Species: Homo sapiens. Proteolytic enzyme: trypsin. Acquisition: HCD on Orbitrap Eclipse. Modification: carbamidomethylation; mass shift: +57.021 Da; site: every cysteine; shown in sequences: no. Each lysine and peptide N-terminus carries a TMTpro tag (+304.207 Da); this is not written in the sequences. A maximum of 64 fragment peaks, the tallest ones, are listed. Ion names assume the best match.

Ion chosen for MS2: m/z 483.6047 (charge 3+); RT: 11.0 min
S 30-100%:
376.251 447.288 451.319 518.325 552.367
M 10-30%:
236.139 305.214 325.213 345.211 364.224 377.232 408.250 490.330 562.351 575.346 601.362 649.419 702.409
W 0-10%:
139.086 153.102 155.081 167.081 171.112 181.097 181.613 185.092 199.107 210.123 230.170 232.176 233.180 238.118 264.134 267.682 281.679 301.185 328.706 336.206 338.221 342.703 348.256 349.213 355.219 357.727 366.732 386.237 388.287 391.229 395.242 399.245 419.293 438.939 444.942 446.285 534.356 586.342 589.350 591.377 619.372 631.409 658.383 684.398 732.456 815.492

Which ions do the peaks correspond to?
171.11 internal PT-CO; 181.10 internal PT-H2O; 199.11 internal PT; 267.68 y(2)-H2O++; 305.21 tag ion; 325.21 y(3)++; 348.26 a(1); 366.73 y(4)-H3PO4++; 376.25 b(1); 419.29 a(2); 447.29 b(2); 451.32 y(1); 490.33 a(3); 518.33 b(3); 534.36 y(2)-H2O; 552.37 y(2); 591.38 a(4); 601.36 b(4)-H2O; 619.37 b(4); 631.41 y(3)-H2O; 649.42 y(3); 702.41 b(5)-H3PO4; 732.46 y(4)-H3PO4

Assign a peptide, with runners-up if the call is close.
AAATT(+79.97)PTK (confidence 0.98)

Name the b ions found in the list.
b1, b2, b3 and b4.